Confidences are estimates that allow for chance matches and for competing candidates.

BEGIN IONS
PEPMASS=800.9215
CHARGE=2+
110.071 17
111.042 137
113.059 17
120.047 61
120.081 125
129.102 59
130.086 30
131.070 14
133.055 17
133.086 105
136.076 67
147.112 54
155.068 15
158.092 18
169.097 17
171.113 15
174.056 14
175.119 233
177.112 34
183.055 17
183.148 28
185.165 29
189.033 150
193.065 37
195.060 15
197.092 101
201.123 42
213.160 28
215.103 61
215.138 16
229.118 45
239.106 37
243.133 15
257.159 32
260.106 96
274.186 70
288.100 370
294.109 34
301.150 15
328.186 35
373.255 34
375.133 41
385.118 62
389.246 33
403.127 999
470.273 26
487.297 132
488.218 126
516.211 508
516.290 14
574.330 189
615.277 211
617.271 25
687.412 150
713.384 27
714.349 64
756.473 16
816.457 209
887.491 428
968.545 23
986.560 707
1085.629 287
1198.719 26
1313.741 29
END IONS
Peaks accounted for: 158.092 y1-NH3; 171.113 internal-VA; 175.119 y1; 185.165 internal-LV-CO; 189.033 b1; 201.123 internal-LS; 213.160 internal-LV; 215.103 internal-VD; 215.138 internal-EL-CO; 229.118 internal-DL; 243.133 internal-EL; 257.159 y2-NH3; 260.106 a2; 274.186 y2; 288.100 b2; 301.150 internal-SNV; 328.186 internal-VDL; 373.255 y3; 375.133 a3; 385.118 b3-H2O; 403.127 b3; 470.273 y4-NH3; 487.297 y4; 488.218 a4; 516.211 b4; 574.330 y5; 615.277 b5; 687.412 y6; 714.349 b6; 816.457 y7; 887.491 y8; 968.545 y9-H2O; 986.560 y9; 1085.629 y10; 1198.719 y11; 1313.741 y12
Match: (fo)-C(cam)VDLVVAELSNVVR, probability 0.90
Calculated monoisotopic mass: 1599.8290 Da; Error: -0.4 ppm; Share of listed intensity explained: 83%

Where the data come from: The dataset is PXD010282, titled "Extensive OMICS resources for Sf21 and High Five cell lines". Species listed for the study: Spodoptera frugiperda and Trichoplusia ni. Recorded for this sample: strain: Sf21; material: cells; extract: tryptic peptides, high pH reversed-phase prefractionated; method: MaxQuant Andromeda peak list, HCD FTMS. Proteins were cut into peptides with trypsin. Fragment m/z values are singly charged equivalents where a charge could be assigned, and as recorded otherwise.